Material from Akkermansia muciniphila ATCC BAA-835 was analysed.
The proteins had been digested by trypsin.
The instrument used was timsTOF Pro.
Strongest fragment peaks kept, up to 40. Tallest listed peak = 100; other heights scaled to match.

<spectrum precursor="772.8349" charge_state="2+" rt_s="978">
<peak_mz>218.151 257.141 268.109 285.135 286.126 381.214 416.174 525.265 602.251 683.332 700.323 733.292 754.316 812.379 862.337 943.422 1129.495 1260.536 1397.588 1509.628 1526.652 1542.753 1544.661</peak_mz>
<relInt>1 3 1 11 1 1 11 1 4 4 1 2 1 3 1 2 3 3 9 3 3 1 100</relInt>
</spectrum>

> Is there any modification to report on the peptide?
No reportable modification.

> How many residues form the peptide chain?
Its length is 13 residues.

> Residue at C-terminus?
Lysine (K).

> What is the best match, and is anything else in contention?
FHMWMEGTGSYAK, almost certain

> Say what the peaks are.
y2 at 218.151 | y3 at 381.214 | y5 at 525.265 | y7 at 683.332 | y8 at 812.379 | y9 at 943.422 | y10 at 1129.495 | y11 at 1260.536 | y12 at 1397.588 | b2 at 285.135 | b3 at 416.174 | b4 at 602.251 | b5 at 733.292 | b6 at 862.337 | a2 at 257.141 | p at 1544.661